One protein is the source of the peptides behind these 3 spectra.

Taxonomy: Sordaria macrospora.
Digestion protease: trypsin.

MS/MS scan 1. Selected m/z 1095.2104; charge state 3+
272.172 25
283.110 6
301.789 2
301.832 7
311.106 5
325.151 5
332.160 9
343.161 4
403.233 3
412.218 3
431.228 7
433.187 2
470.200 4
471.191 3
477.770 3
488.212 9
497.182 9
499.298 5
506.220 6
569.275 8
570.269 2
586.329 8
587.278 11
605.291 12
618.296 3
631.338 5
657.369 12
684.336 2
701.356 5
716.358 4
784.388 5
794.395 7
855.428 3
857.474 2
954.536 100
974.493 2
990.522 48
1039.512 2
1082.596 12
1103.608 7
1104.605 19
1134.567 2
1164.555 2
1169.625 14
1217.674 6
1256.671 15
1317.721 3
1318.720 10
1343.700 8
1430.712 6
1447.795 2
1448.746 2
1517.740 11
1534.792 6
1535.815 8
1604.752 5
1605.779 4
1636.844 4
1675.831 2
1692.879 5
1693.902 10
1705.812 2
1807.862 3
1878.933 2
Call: SSPAYVPSNLFAATATTSSSSSSQPSLASGGIPR (confidence 99%)
Peak labels: {"y2": 272.172, "b4-H2O": 325.151, "internal PAY": 332.160, "b4": 343.161, "internal LFAA": 403.233, "internal PSNL": 412.218, "internal PAYV": 431.228, "y10++": 477.770, "b5-H2O": 488.212, "y5": 499.298, "b5": 506.220, "y6": 586.329, "b6-H2O": 587.278, "b6": 605.291, "y7": 657.369, "b7-H2O": 684.336, "y17-NH3++": 794.395, "y9": 857.474, "y10": 954.536, "y11": 1082.596, "y24++": 1134.567, "y12": 1169.625, "y13": 1256.671, "y14": 1343.700, "y15": 1430.712, "y16": 1517.740, "y18": 1705.812}
Likely also present: M(+15.99)YWGTSETLLPVYQEVQK, 2+, precursor 1094.54. Ions: b2 311.106, b3 497.182, y5 631.338, y8 990.522, y9 1103.608

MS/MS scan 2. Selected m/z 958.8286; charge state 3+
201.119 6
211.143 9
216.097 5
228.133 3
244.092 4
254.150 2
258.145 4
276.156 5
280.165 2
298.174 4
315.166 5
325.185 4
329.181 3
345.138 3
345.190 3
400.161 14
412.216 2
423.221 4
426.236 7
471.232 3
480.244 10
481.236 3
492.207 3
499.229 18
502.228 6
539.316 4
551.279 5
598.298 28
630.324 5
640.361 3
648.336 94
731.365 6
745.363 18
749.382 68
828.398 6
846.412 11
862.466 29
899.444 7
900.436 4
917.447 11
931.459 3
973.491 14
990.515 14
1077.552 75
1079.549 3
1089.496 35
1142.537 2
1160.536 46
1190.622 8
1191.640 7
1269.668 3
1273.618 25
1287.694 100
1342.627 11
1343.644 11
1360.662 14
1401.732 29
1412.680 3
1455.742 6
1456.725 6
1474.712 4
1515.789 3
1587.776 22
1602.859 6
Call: FDHVVFTAGDALSLNPISQITPAGFEK (confidence 99%)
Peak labels: {"internal PI": 211.143, "internal SQ": 216.097, "internal LN": 228.133, "internal AGD": 244.092, "y2-H2O": 258.145, "y2": 276.156, "internal PIS-H2O": 280.165, "internal PIS": 298.174, "internal SLN": 315.166, "internal LNP": 325.185, "internal ISQ": 329.181, "internal TAGD": 345.138, "b3": 400.161, "internal SLNP": 412.216, "y3": 423.221, "internal PISQ": 426.236, "a4": 471.232, "y4": 480.244, "b4": 499.229, "internal PAGFE": 502.228, "internal PISQI": 539.316, "y5": 551.279, "b5": 598.298, "y6-H2O": 630.324, "internal PISQIT": 640.361, "y6": 648.336, "y7-H2O": 731.365, "b6": 745.363, "y7": 749.382, "b7-H2O": 828.398, "b7": 846.412, "y8": 862.466, "b8-H2O": 899.444, "b8": 917.447, "y9-NH3": 973.491, "y9": 990.515, "y10": 1077.552, "b10": 1089.496, "b11-H2O": 1142.537, "b11": 1160.536, "y12-H2O": 1269.668, "b12": 1273.618, "y12": 1287.694, "b13-H2O": 1342.627, "b13": 1360.662, "y13": 1401.732, "b15": 1587.776}

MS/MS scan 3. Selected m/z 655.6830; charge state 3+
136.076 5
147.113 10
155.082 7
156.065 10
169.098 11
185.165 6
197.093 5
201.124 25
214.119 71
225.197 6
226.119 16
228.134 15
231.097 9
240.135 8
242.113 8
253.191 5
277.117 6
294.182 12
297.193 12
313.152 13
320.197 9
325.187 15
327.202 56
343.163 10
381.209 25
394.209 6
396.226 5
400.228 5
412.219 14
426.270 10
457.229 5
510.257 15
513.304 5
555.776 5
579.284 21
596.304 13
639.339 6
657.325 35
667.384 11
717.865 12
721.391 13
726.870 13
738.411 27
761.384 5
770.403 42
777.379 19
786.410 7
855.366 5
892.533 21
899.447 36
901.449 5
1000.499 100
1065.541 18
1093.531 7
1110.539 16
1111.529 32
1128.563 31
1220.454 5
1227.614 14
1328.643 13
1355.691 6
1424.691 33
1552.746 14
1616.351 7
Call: VNLVSPGAVQTELFESFK (confidence 99%)
Peak labels: {"y1": 147.113, "internal PG": 155.082, "b2-NH3": 197.093, "b2": 214.119, "internal PGA": 226.119, "internal NL": 228.134, "internal TE": 231.097, "internal SPG": 242.113, "internal FE": 277.117, "y2": 294.182, "internal SPGA": 313.152, "internal PGAV": 325.187, "b3": 327.202, "y3": 381.209, "b4": 426.270, "y4": 510.257, "b5": 513.304, "y9-H2O++": 555.776, "y5": 657.325, "b7": 667.384, "y13-H2O++": 717.865, "b8-NH3": 721.391, "y13++": 726.870, "b8": 738.411, "y14-H2O++": 761.384, "y6": 770.403, "y7": 899.447, "y8": 1000.499, "y9-H2O": 1110.539, "y9-NH3": 1111.529, "y9": 1128.563, "y10": 1227.614, "y12": 1355.691}
Likely also present: DINYDIAFIGAPFDTGTSYRPGAR, 4+, precursor 655.07. Ions: b3 343.163, y4 400.228, y10 1065.541, y13 1424.691, y15 1552.746

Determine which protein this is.
Uncharacterized protein (SMACR_03553, A0A8S9A2I8).

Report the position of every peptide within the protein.
SSPAYVPSNLFAATATTSSSSSSQPSLASGGIPR (64-97), FDHVVFTAGDALSLNPISQITPAGFEK (130-156), VNLVSPGAVQTELFESFK (228-245).

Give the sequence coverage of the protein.
Coverage by residue: 79 of 301 (26%).